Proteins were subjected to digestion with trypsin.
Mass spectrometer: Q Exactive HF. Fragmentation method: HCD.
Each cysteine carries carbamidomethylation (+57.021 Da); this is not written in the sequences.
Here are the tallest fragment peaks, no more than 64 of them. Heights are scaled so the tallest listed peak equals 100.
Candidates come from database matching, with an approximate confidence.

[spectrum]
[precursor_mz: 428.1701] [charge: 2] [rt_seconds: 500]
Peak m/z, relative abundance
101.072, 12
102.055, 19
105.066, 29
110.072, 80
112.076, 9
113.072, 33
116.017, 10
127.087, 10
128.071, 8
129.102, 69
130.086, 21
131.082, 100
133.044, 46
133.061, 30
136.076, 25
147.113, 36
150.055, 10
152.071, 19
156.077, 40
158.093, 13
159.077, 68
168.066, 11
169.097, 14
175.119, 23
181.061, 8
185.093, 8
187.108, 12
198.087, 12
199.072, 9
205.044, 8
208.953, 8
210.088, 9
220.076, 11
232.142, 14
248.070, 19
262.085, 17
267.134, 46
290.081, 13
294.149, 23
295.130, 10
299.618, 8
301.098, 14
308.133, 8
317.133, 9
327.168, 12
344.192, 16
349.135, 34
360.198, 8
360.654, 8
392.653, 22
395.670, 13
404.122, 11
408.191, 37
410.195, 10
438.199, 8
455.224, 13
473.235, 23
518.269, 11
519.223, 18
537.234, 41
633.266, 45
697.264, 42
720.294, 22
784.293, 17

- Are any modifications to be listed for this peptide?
  Yes, it bears oxidation on M6.

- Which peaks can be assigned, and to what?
  imm E 102.06
y1-H2O 129.10
y1-NH3 130.09
a2 131.08
imm C(cam) 133.04
y1 147.11
b2 159.08
y2 294.15
b3-H2O 301.10
y3-CH4SO 344.19
y5²⁺ 349.14
y6-CH4SO²⁺ 360.65
y6²⁺ 392.65
CEN internal 404.12
y3 408.19
y4-CH4SO 473.24
y4-H2O 519.22
y4 537.23
y5-CH4SO 633.27
y5 697.26
y6-CH4SO 720.29
y6 784.29

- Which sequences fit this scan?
  ASCENM[+15.9949]K - 99%

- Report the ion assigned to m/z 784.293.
  m/z 784.293 represents y6, namely the last 6 residues (SCENMK), charge 1+.

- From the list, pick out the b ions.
  b2.